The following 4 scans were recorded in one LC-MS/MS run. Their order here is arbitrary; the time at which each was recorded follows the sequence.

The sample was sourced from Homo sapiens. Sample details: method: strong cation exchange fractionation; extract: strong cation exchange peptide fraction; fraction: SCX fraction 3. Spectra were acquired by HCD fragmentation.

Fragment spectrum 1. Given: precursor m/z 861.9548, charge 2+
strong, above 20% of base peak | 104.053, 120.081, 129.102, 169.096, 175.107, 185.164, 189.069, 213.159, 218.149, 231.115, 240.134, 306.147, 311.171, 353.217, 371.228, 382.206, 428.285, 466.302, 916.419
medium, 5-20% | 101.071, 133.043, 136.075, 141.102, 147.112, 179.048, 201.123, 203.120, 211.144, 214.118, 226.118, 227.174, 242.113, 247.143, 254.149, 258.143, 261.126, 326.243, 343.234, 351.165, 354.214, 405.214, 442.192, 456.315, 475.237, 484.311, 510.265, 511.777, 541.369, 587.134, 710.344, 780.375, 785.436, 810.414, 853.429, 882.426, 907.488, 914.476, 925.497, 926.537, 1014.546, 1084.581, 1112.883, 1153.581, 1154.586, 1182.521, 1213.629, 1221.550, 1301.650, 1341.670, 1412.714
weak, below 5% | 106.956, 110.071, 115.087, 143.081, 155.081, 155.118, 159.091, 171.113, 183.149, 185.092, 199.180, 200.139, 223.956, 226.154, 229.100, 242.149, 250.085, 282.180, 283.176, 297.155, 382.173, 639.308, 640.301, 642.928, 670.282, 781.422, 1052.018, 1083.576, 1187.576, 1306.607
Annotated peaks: 147.112 = y1 | 218.149 = y2 | 428.285 = y4 | 541.369 = y5 | 785.436 = y7 | 914.476 = y8 | 1084.581 = y10 | 1213.629 = y11 | 1412.714 = y13 | 169.096 = b2 | 240.134 = b3 | 311.171 = b4 | 382.206 = b5 | 510.265 = b6 | 639.308 = b7 | 710.344 = b8 | 1182.521 = b12 | 129.102 = y1-H2O | 200.139 = y2-H2O | 201.123 = y2-NH3 | 141.102 = a2 | 283.176 = a4 | 354.214 = a5 | 853.429 = p-NH3++ | 214.118 = int AAA | 282.180 = int PIA | 101.071 = Imm-Q
Plausible peptides:
- PAAAAQEAVEEDIPIAK (probable, 90%)
tR = 173.2 min

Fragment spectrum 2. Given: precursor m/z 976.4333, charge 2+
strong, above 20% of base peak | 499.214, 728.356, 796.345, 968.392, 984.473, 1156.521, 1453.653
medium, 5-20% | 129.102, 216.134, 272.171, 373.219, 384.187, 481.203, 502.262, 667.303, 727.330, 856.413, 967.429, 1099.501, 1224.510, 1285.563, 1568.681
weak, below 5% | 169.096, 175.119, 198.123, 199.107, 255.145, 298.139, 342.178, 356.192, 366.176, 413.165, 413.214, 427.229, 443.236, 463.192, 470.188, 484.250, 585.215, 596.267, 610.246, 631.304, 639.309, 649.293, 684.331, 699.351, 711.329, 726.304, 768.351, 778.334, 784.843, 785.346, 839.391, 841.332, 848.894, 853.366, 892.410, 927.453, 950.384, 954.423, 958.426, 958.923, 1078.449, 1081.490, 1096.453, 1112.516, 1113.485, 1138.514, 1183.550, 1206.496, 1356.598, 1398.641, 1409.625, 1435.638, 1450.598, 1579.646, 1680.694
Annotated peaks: 175.119 = y1 | 272.171 = y2 | 373.219 = y3 | 502.262 = y4 | 631.304 = y5 | 728.356 = y6 | 856.413 = y7 | 927.453 = y8 | 984.473 = y9 | 1099.501 = y10 | 1156.521 = y11 | 1285.563 = y12 | 1356.598 = y13 | 1453.653 = y14 | 727.330 = y14++ | 1568.681 = y15 | 784.843 = y15++ | 848.894 = y16++ | 892.410 = y17++ | 384.187 = b4 | 499.214 = b5 | 596.267 = b6 | 667.303 = b7 | 796.345 = b8 | 853.366 = b9 | 968.392 = b10 | 1096.453 = b12 | 1224.510 = b13 | 1450.598 = b15 | 1579.646 = b16 | 1680.694 = b17 | 255.145 = y2-NH3 | 356.192 = y3-NH3 | 484.250 = y4-H2O | 711.329 = y6-NH3 | 839.391 = y7-NH3 | 1081.490 = y10-H2O | 1138.514 = y11-H2O | 1435.638 = y14-H2O | 366.176 = b4-H2O | 481.203 = b5-H2O | 649.293 = b7-H2O | 778.334 = b8-H2O | 950.384 = b10-H2O | 1078.449 = b12-H2O | 1206.496 = b13-H2O | 639.309 = a7 | 768.351 = a8 | 967.429 = p-H2O++ | 169.096 = int PA | 198.123 = int SK-H2O | 199.107 = int TP | 216.134 = int SK | 298.139 = int PAE | 413.165 = int DPAE | 470.188 = int PAEGD | 785.346 = y15++ 13C
Plausible peptides:
- (-17.03)-QGSKDPAEGDGAQPEETPR (secure, 99%)
Probably co-isolated: GAAAAAAASGAAGGGGGGAGAGAPGGGR, charge 2, m/z 976.97; its peaks: 342.178 = b5 | 413.214 = b6 | 443.236 = y5 | 699.351 = y9 | 1112.516 = y16 | 1183.550 = b18 | 1398.641 = y20
tR = 24.1 min

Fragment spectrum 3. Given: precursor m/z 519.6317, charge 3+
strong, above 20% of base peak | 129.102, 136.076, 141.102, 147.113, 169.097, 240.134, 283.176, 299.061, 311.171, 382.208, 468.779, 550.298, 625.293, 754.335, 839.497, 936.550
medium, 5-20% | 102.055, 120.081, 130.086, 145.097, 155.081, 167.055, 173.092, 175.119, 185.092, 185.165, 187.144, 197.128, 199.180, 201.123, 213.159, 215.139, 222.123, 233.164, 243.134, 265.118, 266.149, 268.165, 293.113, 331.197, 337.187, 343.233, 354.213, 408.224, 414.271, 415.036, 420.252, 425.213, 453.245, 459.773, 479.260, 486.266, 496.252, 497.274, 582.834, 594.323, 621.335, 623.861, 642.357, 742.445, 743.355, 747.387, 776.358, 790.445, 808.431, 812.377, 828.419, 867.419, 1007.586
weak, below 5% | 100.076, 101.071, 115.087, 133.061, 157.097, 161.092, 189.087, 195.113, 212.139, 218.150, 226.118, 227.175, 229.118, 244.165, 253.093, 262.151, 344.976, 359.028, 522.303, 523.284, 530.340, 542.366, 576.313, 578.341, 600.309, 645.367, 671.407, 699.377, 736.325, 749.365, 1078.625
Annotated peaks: 147.113 = y1 | 343.233 = y3 | 414.271 = y4 | 542.366 = y5 | 671.407 = y6 | 742.445 = y7 | 839.497 = y8 | 420.252 = y8++ | 936.550 = y9 | 468.779 = y9++ | 1007.586 = y10 | 1078.625 = y11 | 623.861 = y13++ | 169.097 = b2 | 240.134 = b3 | 311.171 = b4 | 408.224 = b5 | 479.260 = b6 | 550.298 = b7 | 621.335 = b8 | 129.102 = y1-H2O | 130.086 = y1-NH3 | 459.773 = y9-H2O++ | 222.123 = b3-H2O | 141.102 = a2 | 212.139 = a3 | 283.176 = a4 | 522.303 = a7 | 195.113 = int PP | 197.128 = int PV | 266.149 = int APP | 268.165 = int APV | 337.187 = int PAAP | 497.274 = int PAEKA | 523.284 = int PPAEK | 594.323 = int PPAEKA | 102.055 = Imm-E
Plausible peptides:
- APAAPAAAPPAEKAPVK (secure, 98%)
tR = 28.6 min

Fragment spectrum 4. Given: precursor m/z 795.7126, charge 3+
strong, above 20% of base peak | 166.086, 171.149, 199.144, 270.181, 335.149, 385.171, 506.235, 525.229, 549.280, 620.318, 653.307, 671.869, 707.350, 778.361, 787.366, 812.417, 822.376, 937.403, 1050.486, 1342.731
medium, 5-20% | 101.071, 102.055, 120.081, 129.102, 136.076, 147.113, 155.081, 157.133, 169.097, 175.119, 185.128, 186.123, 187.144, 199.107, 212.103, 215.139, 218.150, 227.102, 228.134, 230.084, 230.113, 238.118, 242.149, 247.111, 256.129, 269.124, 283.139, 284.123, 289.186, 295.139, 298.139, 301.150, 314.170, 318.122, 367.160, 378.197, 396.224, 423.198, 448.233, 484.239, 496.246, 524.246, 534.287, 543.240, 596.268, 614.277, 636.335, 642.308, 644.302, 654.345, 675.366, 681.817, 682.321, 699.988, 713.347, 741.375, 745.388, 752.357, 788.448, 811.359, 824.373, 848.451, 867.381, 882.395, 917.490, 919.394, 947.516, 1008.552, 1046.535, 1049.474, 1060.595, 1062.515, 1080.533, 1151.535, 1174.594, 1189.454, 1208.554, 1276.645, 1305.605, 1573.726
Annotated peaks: 175.119 = y1 | 335.149 = y2 | 448.233 = y3 | 549.280 = y4 | 620.318 = y5 | 707.350 = y6 | 822.376 = y7 | 937.403 = y8 | 1050.486 = y9 | 1151.535 = y10 | 1208.554 = y11 | 1305.605 = y12 | 653.307 = y12++ | 681.817 = y13++ | 1573.726 = y16 | 787.366 = y16++ | 199.144 = b2 | 270.181 = b3 | 654.345 = b7 | 741.375 = b8 | 812.417 = b9 | 1080.533 = b13 | 318.122 = y2-NH3 | 919.394 = y8-H2O | 596.268 = y11-NH3++ | 644.302 = y12-H2O++ | 778.361 = y16-H2O++ | 1049.474 = y22-H2O++ | 636.335 = b7-H2O | 1062.515 = b13-H2O | 171.149 = a2 | 155.081 = int PG | 169.097 = int AP | 187.144 = int TL-CO | 199.107 = int PE-CO | 212.103 = int PGG | 215.139 = int TL | 227.102 = int PE | 238.118 = int SAP-H2O | 256.129 = int SAP | 269.124 = int PGGG | 283.139 = int APGG | 284.123 = int PEG | 298.139 = int APE | 385.171 = int PEGT | 423.198 = int PGGGPG | 484.239 = int PGTLD | 543.240 = int PEGTSA | 102.055 = Imm-E | 682.321 = y13++ 13C
Plausible peptides:
- VVAPEGTSAPGGGPGTLDDSATIC(+57.02)R (secure, 99%)
tR = 67.5 min